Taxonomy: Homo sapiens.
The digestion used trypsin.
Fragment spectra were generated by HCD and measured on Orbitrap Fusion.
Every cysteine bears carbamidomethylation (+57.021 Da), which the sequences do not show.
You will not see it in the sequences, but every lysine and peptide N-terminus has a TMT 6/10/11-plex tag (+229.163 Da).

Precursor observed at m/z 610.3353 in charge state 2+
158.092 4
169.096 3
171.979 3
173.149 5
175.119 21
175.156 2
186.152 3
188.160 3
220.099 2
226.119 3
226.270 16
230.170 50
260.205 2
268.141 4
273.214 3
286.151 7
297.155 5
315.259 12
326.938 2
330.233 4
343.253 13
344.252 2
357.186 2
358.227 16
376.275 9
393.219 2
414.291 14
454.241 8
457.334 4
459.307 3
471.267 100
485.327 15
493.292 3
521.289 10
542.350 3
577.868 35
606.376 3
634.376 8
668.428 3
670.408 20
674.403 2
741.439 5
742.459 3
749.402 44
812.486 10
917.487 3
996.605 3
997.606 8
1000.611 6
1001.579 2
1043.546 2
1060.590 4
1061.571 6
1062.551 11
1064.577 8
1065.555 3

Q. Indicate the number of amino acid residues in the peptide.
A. The peptide is 8 residues long.

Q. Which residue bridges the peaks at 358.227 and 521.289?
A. Difference 163.062, in line with tyrosine (Y) (residue mass 163.063).

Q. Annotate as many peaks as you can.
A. y1-17 (158.092); internal-PA (169.096); y1 (175.119); intact tag (230.170); y2-17 (286.151); internal-PAQ (297.155); a1 (330.233); y3-17 (357.186); b1 (358.227); y4-17 (454.241); y4 (471.267); a2 (493.292); b2 (521.289); a3 (606.376); b3 (634.376); b4 (749.402); b6 (917.487)

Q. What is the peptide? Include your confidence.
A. QYLDPAQR
Probability: 98%

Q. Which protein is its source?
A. Methyltransferase-like 26 (METTL26, Q96S19), residues 20 to 27.